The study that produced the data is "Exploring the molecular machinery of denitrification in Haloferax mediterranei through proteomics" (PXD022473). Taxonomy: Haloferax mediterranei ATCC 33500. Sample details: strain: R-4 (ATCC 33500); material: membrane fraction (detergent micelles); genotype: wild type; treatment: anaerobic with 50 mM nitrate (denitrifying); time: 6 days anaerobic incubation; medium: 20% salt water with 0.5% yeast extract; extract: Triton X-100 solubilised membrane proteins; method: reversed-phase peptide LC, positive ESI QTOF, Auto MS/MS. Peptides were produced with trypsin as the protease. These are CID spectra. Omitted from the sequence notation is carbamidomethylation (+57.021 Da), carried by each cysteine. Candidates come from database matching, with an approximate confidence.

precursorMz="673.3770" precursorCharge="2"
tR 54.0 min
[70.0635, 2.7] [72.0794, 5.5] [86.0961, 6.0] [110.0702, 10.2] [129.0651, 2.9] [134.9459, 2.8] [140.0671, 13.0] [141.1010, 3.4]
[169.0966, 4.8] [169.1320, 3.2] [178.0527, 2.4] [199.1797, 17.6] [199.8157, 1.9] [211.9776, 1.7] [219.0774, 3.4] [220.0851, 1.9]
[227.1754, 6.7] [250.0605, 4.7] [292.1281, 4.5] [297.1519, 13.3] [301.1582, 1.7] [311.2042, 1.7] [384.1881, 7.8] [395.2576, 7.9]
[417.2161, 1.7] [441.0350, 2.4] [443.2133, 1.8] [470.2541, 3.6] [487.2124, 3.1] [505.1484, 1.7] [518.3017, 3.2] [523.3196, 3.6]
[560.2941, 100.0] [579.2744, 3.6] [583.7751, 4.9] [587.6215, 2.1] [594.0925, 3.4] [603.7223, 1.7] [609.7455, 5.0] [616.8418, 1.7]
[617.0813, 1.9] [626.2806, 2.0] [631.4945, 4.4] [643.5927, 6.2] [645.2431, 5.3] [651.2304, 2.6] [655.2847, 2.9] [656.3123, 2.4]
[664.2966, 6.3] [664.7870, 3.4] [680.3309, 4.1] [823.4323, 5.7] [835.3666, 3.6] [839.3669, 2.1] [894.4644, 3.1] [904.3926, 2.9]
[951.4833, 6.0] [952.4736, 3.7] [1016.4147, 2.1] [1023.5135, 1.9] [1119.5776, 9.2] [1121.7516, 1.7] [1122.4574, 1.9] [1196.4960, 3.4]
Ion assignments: {"y6": 518.3017, "y9 +SFA": 823.4323, "y10 +A": 894.4644, "y11 +G": 951.4833, "y13 +PA": 1119.5776, "y13^2": 560.2941, "y14^2 +I": 616.8418, "b2 +LI": 227.1754, "b4 +PA": 395.2576, "b6 +GA": 523.3196, "a2": 199.1797, "int(AG)": 129.0651, "int(PA-28)": 141.1010, "int(PA)": 169.0966, "int(PAGAS)": 384.1881, "imm P": 70.0635, "imm L/I": 86.0961}
Proposed peptide: LIPAGASFATGAAAK (confidence 0.70)
Measured neutral mass: 1344.739 Da